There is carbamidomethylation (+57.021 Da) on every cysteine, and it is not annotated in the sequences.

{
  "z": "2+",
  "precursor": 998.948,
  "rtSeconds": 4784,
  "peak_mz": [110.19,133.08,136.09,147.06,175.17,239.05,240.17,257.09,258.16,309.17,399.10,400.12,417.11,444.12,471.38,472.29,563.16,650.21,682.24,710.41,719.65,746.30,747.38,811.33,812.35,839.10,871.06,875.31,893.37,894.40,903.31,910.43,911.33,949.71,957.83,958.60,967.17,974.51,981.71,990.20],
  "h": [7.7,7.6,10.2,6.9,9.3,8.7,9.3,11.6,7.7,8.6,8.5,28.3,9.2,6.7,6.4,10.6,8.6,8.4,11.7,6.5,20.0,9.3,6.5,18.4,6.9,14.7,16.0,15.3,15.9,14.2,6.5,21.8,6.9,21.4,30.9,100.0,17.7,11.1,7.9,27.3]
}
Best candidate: QQCYSKDIVENYFM[+15.9949]R (very strong)
Calculated monoisotopic mass: 1995.8819 Da
Matched intensity: 41%
Organism: Mus musculus
Residues the ladder does not order: Y4-D7, N11-M14
Interpreted peaks: 136.09 immonium Y, 175.17 y1, 239.05 b2-H2O, 240.17 b2-NH3, 257.09 b2, 399.10 b3-H2O, 400.12 b3-NH3, 417.11 b3, 563.16 b4-NH3, 650.21 b5-NH3, 746.30 y5, 871.06 y13++, 875.31 y6, 893.37 b7-NH3, 910.43 b7, 911.33 b7 13C, 974.51 y7, 990.20 precursor-H2O++

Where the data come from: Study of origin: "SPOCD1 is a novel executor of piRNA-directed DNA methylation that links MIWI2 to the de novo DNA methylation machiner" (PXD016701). Sample species: Mus musculus. Conditions of this sample: material: foetal testis; time: embryonic day 16.5; genotype: wild type; treatment: benzonase; extract: anti-HA immunoprecipitation. Proteins were subjected to digestion with trypsin. Tandem mass spectra were obtained on Orbitrap Fusion Lumos by means of HCD fragmentation. Fragment masses are of low resolution, good to about 0.5 m/z.